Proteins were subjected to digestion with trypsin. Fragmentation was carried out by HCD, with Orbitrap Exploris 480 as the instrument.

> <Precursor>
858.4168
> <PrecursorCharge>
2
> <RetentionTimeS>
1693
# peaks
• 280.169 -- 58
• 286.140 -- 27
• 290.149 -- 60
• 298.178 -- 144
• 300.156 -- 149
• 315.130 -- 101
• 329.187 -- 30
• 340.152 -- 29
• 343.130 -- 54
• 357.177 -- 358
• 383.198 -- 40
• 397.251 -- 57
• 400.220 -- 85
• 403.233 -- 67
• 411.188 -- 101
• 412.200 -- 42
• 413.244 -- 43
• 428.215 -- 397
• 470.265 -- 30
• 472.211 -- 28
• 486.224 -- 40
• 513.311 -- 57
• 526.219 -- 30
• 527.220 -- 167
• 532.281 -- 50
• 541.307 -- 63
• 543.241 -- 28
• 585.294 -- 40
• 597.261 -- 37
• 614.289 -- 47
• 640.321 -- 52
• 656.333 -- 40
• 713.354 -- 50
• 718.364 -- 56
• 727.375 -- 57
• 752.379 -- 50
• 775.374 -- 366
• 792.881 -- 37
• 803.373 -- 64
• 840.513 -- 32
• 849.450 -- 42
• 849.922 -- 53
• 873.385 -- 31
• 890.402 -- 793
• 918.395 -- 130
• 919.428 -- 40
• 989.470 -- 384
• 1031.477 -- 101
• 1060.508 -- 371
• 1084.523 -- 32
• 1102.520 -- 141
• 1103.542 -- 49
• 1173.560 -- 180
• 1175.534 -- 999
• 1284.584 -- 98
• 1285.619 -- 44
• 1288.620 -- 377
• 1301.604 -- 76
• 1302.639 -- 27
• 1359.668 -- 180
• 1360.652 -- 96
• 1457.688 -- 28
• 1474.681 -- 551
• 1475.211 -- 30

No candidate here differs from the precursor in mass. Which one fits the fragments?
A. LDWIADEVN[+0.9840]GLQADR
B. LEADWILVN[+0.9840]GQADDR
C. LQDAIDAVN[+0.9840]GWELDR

Answer: C
Matched b and y ions stand at 1 for A, 1 for B and 17 for C.

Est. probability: 99%
What each peak is: y10 = 1175.534, y7 = 890.402, y13 = 1474.681, b4 = 428.215, y8 = 989.470, y11 = 1288.620, y9 = 1060.508, y6 = 775.374, b3 = 357.177, y12 = 1359.668, DAI internal = 300.156, b4-NH3 = 411.188, QDA internal = 315.130, a4 = 400.220, y3 = 403.233, b5 = 541.307, y2 = 290.149, b7 = 727.375, y5 = 718.364, y4 = 532.281, b6 = 656.333, y14-H2O++ = 792.881, y7-NH3 = 873.385, a3 = 329.187, b3-NH3 = 340.152, DAV internal = 286.140